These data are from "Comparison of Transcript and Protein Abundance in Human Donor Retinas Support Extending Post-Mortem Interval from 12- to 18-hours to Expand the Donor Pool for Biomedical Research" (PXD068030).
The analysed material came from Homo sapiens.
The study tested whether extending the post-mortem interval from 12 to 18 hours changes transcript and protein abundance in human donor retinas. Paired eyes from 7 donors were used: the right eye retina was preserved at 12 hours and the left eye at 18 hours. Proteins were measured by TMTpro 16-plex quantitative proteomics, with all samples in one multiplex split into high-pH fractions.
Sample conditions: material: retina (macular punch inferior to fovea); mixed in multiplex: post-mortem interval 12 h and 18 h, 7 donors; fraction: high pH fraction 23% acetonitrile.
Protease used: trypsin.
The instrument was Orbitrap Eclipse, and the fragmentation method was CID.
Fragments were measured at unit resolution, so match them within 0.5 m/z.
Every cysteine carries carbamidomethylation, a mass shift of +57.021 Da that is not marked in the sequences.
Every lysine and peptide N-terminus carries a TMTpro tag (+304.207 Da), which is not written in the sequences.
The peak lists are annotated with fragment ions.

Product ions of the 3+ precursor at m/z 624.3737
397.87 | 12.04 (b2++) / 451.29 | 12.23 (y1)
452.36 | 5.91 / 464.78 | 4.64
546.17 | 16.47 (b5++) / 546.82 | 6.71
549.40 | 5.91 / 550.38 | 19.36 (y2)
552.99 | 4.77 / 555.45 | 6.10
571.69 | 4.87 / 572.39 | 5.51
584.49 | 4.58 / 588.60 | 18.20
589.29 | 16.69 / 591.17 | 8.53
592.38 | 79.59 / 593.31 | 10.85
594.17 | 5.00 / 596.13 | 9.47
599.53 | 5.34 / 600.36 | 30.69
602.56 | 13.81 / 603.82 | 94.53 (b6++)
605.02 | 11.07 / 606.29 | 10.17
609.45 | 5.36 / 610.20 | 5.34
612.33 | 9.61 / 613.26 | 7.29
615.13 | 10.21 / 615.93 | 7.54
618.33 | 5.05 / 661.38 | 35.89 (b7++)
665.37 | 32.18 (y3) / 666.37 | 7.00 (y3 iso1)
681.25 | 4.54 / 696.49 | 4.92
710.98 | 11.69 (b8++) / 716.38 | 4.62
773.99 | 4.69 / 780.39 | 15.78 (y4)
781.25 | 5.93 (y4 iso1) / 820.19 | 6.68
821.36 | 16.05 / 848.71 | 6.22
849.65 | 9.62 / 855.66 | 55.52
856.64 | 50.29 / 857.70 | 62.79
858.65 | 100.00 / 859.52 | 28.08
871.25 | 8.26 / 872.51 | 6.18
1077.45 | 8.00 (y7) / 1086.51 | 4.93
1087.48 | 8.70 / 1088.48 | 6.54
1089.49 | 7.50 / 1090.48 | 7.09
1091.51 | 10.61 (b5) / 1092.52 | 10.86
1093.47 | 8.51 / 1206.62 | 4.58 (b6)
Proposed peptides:
* GKPAEN[Deamidated]DVK, probability 98%
PTMs: deamidation on N6
Elemental formula: C64[13C]21H142N14[15N]6O25
Monoisotopic mass: 1870.0982 Da
Precursor mass error: +0.6 ppm
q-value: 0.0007
Source protein: Ubiquitin-like domain-containing CTD phosphatase 1 (UBLCP1, Q8WVY7)
Position in protein: 52-60
Organism: Homo sapiens
Precursor neutral mass: 1870.099 Da
Residues the ladder does not order: G1-K2, P3-E5